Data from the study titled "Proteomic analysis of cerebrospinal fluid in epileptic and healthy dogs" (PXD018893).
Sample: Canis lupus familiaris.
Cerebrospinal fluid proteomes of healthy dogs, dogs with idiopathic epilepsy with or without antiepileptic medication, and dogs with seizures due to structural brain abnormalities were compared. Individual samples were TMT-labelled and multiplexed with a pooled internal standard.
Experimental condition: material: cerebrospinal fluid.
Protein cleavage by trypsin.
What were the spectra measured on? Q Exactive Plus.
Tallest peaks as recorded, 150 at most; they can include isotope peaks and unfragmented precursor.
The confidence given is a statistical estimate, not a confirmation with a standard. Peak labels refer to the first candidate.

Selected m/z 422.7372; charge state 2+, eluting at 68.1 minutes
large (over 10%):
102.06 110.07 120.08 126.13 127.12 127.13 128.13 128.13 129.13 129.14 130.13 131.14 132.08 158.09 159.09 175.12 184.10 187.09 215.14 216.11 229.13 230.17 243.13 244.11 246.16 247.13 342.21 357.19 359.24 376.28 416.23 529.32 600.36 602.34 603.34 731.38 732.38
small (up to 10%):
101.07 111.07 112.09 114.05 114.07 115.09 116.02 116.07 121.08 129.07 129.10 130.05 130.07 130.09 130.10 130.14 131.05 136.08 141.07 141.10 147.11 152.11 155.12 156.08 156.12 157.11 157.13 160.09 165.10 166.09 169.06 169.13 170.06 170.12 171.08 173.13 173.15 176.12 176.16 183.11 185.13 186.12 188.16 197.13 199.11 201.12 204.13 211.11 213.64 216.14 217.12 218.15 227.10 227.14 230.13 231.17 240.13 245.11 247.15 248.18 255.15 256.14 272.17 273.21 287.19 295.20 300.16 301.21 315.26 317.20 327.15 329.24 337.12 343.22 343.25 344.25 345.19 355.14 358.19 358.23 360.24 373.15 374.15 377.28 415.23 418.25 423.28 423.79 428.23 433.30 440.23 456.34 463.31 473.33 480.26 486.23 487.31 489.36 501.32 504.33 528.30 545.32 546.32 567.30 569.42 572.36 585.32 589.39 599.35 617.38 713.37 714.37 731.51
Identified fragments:
102.06	immonium E
112.09	immonium R-NH3
126.13	reporter ion
127.12	reporter ion
127.13	reporter ion
128.13	reporter ion
128.13	reporter ion
129.13	reporter ion
129.14	reporter ion
130.13	reporter ion
130.14	reporter ion
131.14	reporter ion
157.11	y_1-H2O
157.13	int(LA-CO)
158.09	y_1-NH3
159.09	immonium W
160.09	immonium W M+1
175.12	y_1
176.12	y_1 M+1
185.13	int(LA)
215.14	a_2
216.11	int(GW-CO)
216.14	a_2 M+1
217.12	int(GW-CO) M+1
229.13	y_2-NH3
230.13	y_2-NH3 M+1
243.13	b_2
244.11	int(GW)
245.11	int(GW) M+1
246.16	y_2
300.16	b_3
342.21	y_3-NH3
343.22	y_3-NH3 M+1
355.14	int(EGW-H2O)
357.19	y_6-H2O^2
359.24	y_3
360.24	y_3 M+1
373.15	int(EGW)
374.15	int(EGW) M+1
428.23	int(GWLA)
486.23	b_4
545.32	y_4
546.32	y_4 M+1
585.32	y_5-NH3
602.34	y_5
603.34	y_5 M+1
713.37	y_6-H2O
731.38	y_6
732.38	y_6 M+1
Peptide call: LEGWLAR
Confidence: 0.99
Also possible: none found
Modifications: none
Intensity explained: 62%
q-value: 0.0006
Measured neutral mass: 843.460 Da